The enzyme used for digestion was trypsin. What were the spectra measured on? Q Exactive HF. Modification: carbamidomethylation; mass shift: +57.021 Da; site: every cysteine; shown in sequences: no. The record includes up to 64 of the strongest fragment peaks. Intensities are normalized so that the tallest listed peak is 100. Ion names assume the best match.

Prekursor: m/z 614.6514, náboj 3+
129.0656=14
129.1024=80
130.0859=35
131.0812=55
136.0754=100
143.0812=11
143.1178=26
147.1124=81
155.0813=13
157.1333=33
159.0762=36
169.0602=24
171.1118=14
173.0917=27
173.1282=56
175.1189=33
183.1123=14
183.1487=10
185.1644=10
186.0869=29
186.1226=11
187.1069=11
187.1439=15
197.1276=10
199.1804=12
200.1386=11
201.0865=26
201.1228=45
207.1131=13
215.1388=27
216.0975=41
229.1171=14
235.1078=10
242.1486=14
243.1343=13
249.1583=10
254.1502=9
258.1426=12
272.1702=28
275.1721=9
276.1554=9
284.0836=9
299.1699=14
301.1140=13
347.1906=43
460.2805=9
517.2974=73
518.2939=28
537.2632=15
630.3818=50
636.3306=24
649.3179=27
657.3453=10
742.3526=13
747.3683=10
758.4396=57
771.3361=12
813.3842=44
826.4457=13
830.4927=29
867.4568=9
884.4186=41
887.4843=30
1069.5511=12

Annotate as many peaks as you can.
129.1024 y1-H2O
130.0859 y1-NH3
147.1124 y1
157.1333 a2
242.1486 b3
258.1426 y2-H2O
276.1554 y2
299.1699 int GAIG
347.1906 y3
460.2805 y4
517.2974 y5
518.2939 y5 isotope
630.3818 y6
742.3526 b7
758.4396 y8
813.3842 b8
884.4186 b9
887.4843 y9

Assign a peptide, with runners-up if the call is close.
1) LAGHESFAAAEGAIGIAEK [99%]

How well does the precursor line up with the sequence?
Calc. m/z 614.6513, error +0.2 ppm.

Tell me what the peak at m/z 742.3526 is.
m/z 742.3526 represents b7, namely the first 7 residues (LAGHESF), charge 1+.

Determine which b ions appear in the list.
b3, b7, b8 and b9.